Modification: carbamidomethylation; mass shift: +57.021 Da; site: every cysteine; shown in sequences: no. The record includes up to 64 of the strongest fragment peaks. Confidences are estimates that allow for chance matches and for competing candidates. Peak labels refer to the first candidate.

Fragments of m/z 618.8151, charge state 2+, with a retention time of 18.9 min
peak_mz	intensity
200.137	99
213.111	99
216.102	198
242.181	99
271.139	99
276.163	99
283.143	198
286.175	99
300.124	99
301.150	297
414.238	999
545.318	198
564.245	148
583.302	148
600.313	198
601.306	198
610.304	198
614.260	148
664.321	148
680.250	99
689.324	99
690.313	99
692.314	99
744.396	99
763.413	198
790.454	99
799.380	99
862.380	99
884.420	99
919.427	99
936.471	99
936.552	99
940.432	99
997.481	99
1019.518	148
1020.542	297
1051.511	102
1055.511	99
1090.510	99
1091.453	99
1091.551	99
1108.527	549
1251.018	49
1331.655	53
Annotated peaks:
y8 936.471
y9 +D 1051.511
y10 +G 1108.527
b3 +KGD 301.150
b6 +EYV 692.314
b10 1090.510
b3-H2O 283.143
prec-NH3++ 610.304
int(VNG) 271.139
Sequence: KGDEYVVNGQK
Est. probability: 99%
Modifications: none | Elemental formula: C53H85N15O19 | Monoisotopic mass: 1235.6146 Da | Intensity explained: 25% | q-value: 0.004 | From protein: 40S ribosomal protein S8 (acadm, A0A8K9Y1D3) | Species: Oncorhynchus mykiss | Order taken from the database: E4-V6, V7-Q10

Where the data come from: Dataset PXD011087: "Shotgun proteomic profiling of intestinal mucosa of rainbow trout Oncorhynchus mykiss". Sample: Oncorhynchus mykiss. Experimental condition: material: posterior intestinal mucosa; treatment: Yersinia ruckeri biotype 2 (A7959-11) bath exposure; time: 3 days post exposure; extract: FASP tryptic digest. Proteins were proteolysed with trypsin. Run on TripleTOF 5600.